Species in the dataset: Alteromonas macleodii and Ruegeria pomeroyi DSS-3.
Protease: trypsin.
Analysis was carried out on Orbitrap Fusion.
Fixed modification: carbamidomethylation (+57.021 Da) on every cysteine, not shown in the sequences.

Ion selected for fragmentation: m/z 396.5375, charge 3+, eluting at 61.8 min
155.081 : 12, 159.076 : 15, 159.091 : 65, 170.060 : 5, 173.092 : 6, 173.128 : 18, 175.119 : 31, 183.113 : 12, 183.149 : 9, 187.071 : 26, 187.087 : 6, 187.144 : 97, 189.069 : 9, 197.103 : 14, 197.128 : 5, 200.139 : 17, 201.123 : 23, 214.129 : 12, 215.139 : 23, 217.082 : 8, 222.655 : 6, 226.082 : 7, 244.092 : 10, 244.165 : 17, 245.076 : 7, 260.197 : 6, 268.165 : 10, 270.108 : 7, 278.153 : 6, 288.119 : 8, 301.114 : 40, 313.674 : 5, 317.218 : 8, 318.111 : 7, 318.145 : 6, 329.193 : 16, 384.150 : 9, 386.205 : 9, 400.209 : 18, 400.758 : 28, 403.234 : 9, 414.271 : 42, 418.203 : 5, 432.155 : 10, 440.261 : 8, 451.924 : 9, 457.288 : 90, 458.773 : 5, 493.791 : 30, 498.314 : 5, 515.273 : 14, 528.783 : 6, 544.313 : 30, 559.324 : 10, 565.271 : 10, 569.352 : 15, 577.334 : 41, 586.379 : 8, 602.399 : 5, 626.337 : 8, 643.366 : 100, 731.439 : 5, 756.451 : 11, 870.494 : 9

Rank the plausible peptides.
MGENIWGRPK (confidence 99%)

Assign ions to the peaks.
- 244.17: y2
- 457.29: y4
- 643.37: y5
- 756.45: y6
- 870.49: y7
- 528.78: y9 2+
- 189.07: b2
- 318.11: b3
- 432.16: b4
- 440.26: y4-NH3
- 626.34: y5-NH3
- 313.67: y5-NH3 2+
- 301.11: internal GEN
- 400.21: internal WGR
- 159.09: immonium W

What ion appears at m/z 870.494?
m/z 870.494 corresponds to y7, i.e. the last 7 residues (NIWGRPK), charge 1+.